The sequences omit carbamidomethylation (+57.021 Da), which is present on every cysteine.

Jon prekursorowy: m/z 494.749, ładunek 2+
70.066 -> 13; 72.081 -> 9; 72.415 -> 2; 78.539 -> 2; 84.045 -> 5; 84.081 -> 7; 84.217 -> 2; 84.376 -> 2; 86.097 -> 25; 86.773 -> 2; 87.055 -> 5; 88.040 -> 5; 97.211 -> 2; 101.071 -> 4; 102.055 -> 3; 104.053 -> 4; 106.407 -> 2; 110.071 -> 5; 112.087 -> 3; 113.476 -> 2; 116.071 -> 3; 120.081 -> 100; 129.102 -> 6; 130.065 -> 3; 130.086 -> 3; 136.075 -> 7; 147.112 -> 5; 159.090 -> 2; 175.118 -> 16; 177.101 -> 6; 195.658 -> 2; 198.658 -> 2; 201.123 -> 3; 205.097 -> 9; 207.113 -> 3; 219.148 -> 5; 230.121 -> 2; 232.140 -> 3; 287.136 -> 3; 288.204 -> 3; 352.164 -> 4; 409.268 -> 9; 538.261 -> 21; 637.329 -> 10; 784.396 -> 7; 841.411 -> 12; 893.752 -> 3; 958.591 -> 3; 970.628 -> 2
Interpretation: FGFVSFER
Reliability: 99%
Modifications: none
Formula: C48H65N11O12
Theoretical neutral mass: 987.4814 Da
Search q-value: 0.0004
Cleavage: one end was not made by the enzyme
Stretches of unproven order: V4-S5, F6-E7
Ion assignments:
m/z 175.12: y1
m/z 637.33: y5
m/z 784.40: y6
m/z 841.41: y7
m/z 205.10: b2
m/z 352.16: b3
m/z 538.26: b5
m/z 287.14: y2-NH3
m/z 177.10: a2
m/z 72.08: Imm-V
m/z 84.05: Imm-E-H2O
m/z 102.06: Imm-E
m/z 112.09: Imm-R-NH3
m/z 120.08: Imm-F

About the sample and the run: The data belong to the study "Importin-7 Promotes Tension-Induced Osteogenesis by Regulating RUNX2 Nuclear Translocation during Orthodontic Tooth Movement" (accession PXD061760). Origin (species): Rattus norvegicus. The sample: material: bone marrow mesenchymal stem cells (lysate); pull-down: IgG control; extract: immunoprecipitate. Proteolytic enzyme: trypsin. Instrument for these spectra: Q Exactive. These are deconvoluted peaks, so an ion of higher charge, the precursor included, can appear at its 1+ m/z.